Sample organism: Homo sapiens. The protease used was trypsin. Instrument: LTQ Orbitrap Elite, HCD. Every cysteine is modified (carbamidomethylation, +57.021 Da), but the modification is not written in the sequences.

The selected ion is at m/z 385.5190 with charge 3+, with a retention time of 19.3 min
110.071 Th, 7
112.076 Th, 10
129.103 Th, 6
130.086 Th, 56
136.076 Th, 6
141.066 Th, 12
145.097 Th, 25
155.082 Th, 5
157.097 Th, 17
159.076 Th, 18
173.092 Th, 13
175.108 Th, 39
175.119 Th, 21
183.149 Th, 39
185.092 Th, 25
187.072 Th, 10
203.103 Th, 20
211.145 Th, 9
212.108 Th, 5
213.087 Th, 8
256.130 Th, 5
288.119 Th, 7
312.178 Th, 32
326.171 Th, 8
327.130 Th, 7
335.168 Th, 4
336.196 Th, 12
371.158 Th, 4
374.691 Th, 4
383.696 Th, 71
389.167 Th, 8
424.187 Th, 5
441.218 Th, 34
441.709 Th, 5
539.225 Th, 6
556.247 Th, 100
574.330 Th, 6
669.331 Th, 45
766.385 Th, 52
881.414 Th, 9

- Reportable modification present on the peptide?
  No, nothing to report.

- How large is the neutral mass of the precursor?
  The value is 1153.535 Da, the product of (m/z − 1.00728) and 3.

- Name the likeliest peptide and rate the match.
  - TTADPIDEHR: 0.99

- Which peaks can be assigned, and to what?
  110.071 -> imm. H | 145.097 -> internal TA-CO | 155.082 -> internal TA-H2O | 159.076 -> internal AD-CO | 173.092 -> internal TA | 175.108 -> a2 | 175.119 -> y1 | 183.149 -> internal PI-CO | 185.092 -> b2-H2O | 187.072 -> internal AD | 203.103 -> b2 | 211.145 -> internal PI | 212.108 -> y3-H2O(2+) | 213.087 -> internal DP | 256.130 -> b3-H2O | 288.119 -> internal TAD | 312.178 -> y2 | 326.171 -> internal DPI | 335.168 -> y5(2+) | 371.158 -> b4-H2O | 374.691 -> y6-H2O(2+) | 383.696 -> y6(2+) | 389.167 -> b4 | 441.218 -> y3 | 539.225 -> y4-NH3 | 556.247 -> y4 | 669.331 -> y5 | 766.385 -> y6 | 881.414 -> y7

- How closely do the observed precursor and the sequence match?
  With a calculated m/z of 385.5194, the error comes to -1.0 ppm.